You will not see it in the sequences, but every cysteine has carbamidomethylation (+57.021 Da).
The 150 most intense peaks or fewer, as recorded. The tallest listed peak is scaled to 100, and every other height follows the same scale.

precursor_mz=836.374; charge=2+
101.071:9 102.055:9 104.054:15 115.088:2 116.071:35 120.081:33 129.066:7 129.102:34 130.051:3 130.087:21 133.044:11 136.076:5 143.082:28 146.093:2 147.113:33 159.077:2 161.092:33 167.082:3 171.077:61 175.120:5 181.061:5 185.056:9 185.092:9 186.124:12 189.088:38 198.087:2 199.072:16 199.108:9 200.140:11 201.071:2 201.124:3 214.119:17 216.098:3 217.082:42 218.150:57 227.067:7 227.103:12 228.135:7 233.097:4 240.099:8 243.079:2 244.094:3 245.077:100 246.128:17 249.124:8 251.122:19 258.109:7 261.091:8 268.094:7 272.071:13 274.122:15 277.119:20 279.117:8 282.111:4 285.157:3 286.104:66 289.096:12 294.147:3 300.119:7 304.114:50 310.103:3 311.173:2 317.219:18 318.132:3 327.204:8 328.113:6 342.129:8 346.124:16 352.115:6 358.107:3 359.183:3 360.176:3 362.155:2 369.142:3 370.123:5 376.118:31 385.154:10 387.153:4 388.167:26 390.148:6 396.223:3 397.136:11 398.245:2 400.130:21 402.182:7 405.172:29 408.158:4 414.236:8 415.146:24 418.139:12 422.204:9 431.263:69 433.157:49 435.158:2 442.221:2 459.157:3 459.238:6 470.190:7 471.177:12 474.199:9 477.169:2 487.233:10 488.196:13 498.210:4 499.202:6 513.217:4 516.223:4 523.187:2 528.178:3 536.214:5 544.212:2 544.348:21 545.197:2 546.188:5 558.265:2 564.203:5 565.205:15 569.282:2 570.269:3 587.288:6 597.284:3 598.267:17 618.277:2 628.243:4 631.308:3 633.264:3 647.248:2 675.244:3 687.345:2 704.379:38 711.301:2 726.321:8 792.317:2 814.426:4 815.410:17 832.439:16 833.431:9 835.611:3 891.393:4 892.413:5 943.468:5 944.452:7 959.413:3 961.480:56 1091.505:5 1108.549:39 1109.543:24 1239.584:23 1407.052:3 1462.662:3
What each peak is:
147.113  y1
218.150  y2
317.219  y3
431.263  y4
544.348  y5
704.379  y6
832.439  y7
961.480  y8
1108.549  y9
1239.584  y10
189.088  b2
304.114  b3
433.157  b4
564.203  b5
129.102  y1-H2O
130.087  y1-NH3
200.140  y2-H2O
201.124  y2-NH3
414.236  y4-NH3
687.345  y6-NH3
815.410  y7-NH3
943.468  y8-H2O
944.452  y8-NH3
171.077  b2-H2O
286.104  b3-H2O
415.146  b4-H2O
546.188  b5-H2O
161.092  a2
186.124  int NV-CO
199.072  int TD-H2O
214.119  int NV
217.082  int TD
227.067  int DE-H2O
228.135  int IN
233.097  int EM-CO
240.099  int EQ-H2O
243.079  int EM-H2O
245.077  int DE
246.128  int CI-CO
249.124  int FE-CO
251.122  int MF-CO
258.109  int EQ
261.091  int EM
274.122  int CI
277.119  int FE
279.117  int MF
285.157  int NVA
289.096  int QC
327.204  int INV
328.113  int TDE-H2O
346.124  int TDE
358.107  int DEM-H2O
376.118  int DEM
388.167  int CIN
390.148  int EMF-H2O
400.130  int EQC-H2O
402.182  int QCI
408.158  int EMF
418.139  int EQC
477.169  int TDEM
487.233  int CINV
516.223  int QCIN
523.187  int DEMF
565.205  int FEQC
101.071  Imm-Q
102.055  Imm-E
104.054  Imm-M
120.081  Imm-F
133.044  Imm-C(cam)
1109.543  y9 13C
Proposed sequence: STDEMFEQCINVAK
Certainty: 0.99
Runners-up: none close
Molecular formula: C69H110N18O26S2
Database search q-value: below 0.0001
Protein match: Pyruvate kinase (HMPREF9195_00293, A0AA87NN21)
Stretches of unproven order: S1-T2

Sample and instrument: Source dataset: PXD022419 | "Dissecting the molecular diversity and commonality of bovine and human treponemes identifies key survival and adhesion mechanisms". The sample: material: cell pellet. Digest: trypsin. Tandem mass spectra were obtained on Q Exactive.